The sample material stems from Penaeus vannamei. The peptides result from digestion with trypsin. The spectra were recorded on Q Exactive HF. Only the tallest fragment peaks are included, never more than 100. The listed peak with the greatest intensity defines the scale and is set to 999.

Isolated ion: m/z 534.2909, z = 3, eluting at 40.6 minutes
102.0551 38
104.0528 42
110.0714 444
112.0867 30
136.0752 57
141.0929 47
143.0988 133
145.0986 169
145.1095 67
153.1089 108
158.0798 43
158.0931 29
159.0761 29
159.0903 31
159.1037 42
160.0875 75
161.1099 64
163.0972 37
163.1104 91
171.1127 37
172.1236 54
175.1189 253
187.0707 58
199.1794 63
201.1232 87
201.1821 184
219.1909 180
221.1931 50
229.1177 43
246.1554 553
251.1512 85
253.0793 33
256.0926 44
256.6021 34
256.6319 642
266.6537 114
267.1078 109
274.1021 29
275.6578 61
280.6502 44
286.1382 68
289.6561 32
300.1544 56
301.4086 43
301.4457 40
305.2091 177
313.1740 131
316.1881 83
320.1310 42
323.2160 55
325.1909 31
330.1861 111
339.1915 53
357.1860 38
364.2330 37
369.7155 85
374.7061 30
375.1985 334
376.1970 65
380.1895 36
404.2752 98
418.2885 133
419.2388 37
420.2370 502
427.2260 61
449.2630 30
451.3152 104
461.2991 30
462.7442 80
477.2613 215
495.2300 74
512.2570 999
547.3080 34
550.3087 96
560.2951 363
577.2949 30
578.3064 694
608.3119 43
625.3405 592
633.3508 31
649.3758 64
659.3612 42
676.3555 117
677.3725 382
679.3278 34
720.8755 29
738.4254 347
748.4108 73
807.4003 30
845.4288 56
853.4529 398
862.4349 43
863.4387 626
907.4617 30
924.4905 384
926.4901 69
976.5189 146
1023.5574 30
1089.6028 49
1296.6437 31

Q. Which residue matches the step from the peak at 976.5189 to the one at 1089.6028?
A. With a residue mass of 113.0841, leucine or isoleucine (L/I) matches the gap of 113.0839.

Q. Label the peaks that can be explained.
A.
* 102.0551 = E immonium
* 110.0714 = H immonium
* 112.0867 = R-NH3 immonium
* 158.0931 = y1-NH3
* 159.0761 = int GT
* 171.1127 = int VA
* 175.1189 = y1
* 187.0707 = int AD
* 201.1232 = int TV
* 229.1177 = int DL
* 246.1554 = y2
* 251.1512 = int LH
* 256.6319 = y4²⁺
* 267.1078 = int HE
* 286.1382 = int VAD
* 300.1544 = int ADL
* 313.1740 = y5²⁺
* 357.1860 = y3-H2O
* 364.2330 = int LLH
* 369.7155 = y6²⁺
* 375.1985 = y3
* 380.1895 = int LHE
* 420.2370 = b1
* 427.2260 = y7²⁺
* 449.2630 = a2
* 462.7442 = y8²⁺
* 477.2613 = b2
* 495.2300 = y4-NH3
* 512.2570 = y4
* 550.3087 = a3
* 560.2951 = b3-H2O
* 578.3064 = b3
* 608.3119 = y5-NH3
* 625.3405 = y5
* 659.3612 = b4-H2O
* 677.3725 = b4
* 738.4254 = y6
* 748.4108 = b5
* 845.4288 = b6-H2O
* 853.4529 = y7
* 863.4387 = b6
* 907.4617 = y8-NH3
* 924.4905 = y8
* 976.5189 = b7
* 1023.5574 = y9
* 1089.6028 = b8

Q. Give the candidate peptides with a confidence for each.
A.
#1 [+304.2054]-N[+0.9840]GTVADLLHEAR 99%

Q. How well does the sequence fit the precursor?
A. The deviation from the calculated m/z of 534.2914 is -0.9 ppm.

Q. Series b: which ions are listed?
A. b1, b2, b3, b4, b5, b6, b7 and b8.

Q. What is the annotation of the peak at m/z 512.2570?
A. The identity of the m/z 512.2570 peak is y4: the last 4 residues (HEAR), charge 1+.